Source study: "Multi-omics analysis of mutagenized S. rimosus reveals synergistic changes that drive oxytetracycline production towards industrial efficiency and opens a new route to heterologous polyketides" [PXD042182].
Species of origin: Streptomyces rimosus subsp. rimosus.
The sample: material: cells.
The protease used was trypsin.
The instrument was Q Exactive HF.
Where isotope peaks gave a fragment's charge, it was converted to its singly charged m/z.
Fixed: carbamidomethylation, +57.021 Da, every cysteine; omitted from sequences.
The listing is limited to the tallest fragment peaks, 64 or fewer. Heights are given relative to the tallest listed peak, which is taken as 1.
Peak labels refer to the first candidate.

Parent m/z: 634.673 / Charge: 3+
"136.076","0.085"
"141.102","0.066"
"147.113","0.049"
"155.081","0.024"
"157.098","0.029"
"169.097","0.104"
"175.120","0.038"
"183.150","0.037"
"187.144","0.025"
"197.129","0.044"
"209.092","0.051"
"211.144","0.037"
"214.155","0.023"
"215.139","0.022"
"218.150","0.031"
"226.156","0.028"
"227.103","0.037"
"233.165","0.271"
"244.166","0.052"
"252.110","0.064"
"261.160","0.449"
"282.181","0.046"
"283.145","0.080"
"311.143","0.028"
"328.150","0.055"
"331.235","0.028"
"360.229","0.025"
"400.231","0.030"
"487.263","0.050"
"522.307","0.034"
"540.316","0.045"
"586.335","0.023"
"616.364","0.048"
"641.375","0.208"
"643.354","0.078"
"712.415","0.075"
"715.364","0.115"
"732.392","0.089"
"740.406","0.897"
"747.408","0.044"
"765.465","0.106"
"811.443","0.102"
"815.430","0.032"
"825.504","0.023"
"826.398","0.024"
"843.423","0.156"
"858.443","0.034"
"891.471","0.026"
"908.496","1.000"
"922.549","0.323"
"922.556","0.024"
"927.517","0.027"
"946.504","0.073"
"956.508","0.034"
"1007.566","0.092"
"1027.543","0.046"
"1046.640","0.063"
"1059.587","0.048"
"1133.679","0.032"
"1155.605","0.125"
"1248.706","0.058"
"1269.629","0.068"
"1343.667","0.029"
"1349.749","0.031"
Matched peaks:
y(1)+	147.113
y(2)+	218.150
b(2)+	252.110
y(3)+	331.235
y(6)+	616.364
b(6)+	715.364
y(7)+	747.408
a(7)+	815.430
b(7)-NH3+	826.398
b(7)+	843.423
y(8)-NH3+	858.443
y(9)+	946.504
b(8)+	956.508
b(9)+	1027.543
y(10)+	1059.587
b(10)+	1155.605
b(11)-NH3+	1269.629
b(12)+	1343.667
Best hit: HNLVNHQLAQMGLDLAK
Probability: 0.99
Alternatives: nothing close
PTMs: none
Calculated mass: 1900.9942 Da
Matched intensity: 17%
Backbone bonds with an ion: 11 of 16
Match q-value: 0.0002
Source protein: Trigger factor (tig, A0ABY3ZBJ6)
Position in protein: 312-328
Species: Streptomyces rimosus